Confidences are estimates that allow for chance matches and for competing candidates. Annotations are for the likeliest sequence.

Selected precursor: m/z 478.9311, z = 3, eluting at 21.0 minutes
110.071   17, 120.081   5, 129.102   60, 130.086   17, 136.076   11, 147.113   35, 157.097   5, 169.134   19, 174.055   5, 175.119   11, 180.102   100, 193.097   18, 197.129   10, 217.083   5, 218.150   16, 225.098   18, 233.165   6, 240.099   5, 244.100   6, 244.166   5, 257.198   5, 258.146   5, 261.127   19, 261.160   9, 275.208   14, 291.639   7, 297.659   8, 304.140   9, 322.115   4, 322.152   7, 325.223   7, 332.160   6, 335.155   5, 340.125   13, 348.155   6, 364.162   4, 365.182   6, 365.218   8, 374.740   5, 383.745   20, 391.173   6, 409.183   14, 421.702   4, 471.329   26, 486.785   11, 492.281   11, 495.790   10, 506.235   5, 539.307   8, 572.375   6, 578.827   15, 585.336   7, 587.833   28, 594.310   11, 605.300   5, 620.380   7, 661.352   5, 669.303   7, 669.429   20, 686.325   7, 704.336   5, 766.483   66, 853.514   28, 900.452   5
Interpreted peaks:
m/z 147.11: y1+ +K
m/z 275.21: y2+ +K
m/z 471.33: y4+ +PV
m/z 572.38: y5+ +T
m/z 669.43: y6+ +P
m/z 766.48: y7+ +P
m/z 383.75: y7++
m/z 853.51: y8+ +S
m/z 495.79: y9++ +H
m/z 539.31: y10++ +S
m/z 587.83: y11++ +P
m/z 661.35: y12++ +M(ox)
m/z 261.13: b2+ +LM(ox)
m/z 291.64: b5++ +PSH
m/z 669.30: b6+ +S
m/z 335.16: b6++
m/z 129.10: y1-H2O+
m/z 130.09: y1-NH3+
m/z 257.20: y2-H2O+
m/z 374.74: y7-H2O++
m/z 486.79: y9-H2O++
m/z 578.83: y11-H2O++
m/z 197.13: b2-CH4SO+
m/z 900.45: b9-CH4SO+
m/z 225.10: int(SH)
m/z 304.14: int(PSH-H2O)
m/z 322.15: int(PSH)
m/z 325.22: int(PVK)
m/z 409.18: int(PSHS)
m/z 492.28: int(PPTPV)
m/z 506.24: int(PSHSP)
m/z 620.38: int(PPTPVK)
m/z 110.07: imm(H)
Peptide: LM(ox)PSHSPPTPVKK
Estimated probability: 99%
PTMs: oxidation on M2
Theoretical neutral mass: 1433.7701 Da
Explained intensity: 61%
Bonds covered: 11 of 12
Protein's organism: Homo sapiens
Residues the ladder does not order: P10-V11

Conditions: The sample derives from Homo sapiens. Sample conditions: clinical group: histologically normal; time: adult; material: retina; extract: basic reversed-phase peptide fractionation; method: basic reversed-phase fractionation, LTQ Orbitrap Elite; fraction: 10. Proteins were subjected to digestion with trypsin. Dissociation method: HCD.